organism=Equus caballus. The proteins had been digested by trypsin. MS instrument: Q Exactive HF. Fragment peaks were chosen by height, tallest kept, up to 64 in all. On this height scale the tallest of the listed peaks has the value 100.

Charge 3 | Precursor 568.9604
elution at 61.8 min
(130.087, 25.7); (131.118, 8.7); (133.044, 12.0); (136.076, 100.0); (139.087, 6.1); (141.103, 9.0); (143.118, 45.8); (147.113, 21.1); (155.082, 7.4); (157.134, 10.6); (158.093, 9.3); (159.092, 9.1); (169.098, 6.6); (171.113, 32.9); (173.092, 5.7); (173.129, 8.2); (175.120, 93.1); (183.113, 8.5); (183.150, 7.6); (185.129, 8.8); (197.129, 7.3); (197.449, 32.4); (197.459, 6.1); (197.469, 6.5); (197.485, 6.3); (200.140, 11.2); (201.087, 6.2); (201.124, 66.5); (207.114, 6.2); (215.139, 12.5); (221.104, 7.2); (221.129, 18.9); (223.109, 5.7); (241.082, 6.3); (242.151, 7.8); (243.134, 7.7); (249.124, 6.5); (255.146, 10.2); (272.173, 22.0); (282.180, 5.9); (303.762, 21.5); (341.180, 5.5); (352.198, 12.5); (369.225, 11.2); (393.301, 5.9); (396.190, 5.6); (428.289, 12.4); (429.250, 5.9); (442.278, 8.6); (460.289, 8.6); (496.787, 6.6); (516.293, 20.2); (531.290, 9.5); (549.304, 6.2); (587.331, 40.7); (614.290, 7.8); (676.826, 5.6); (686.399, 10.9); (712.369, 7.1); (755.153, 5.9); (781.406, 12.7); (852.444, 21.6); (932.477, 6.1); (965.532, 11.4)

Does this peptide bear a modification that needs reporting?
Yes, it bears carbamidomethylation on C8.

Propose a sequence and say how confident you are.
- PVAPPSYC[Carbamidomethyl]FVAFPPR | firm

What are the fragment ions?
133.04 imm(C(cam))
136.08 imm(Y)
158.09 y1-NH3
175.12 y1
197.13 b2
255.15 y2-NH3
272.17 y2
352.20 y3-NH3
369.23 y3
516.29 y4
531.29 b6-H2O
549.30 b6
587.33 y5
686.40 y6
712.37 b7

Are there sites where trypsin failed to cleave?
Count: 0.

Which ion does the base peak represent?
Ion imm(Y) is the peak at m/z 136.076: the immonium ion of tyrosine.

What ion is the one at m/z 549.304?
The peak at m/z 549.304 comes from b6, that is, the first 6 residues (PVAPPS), charge 1+.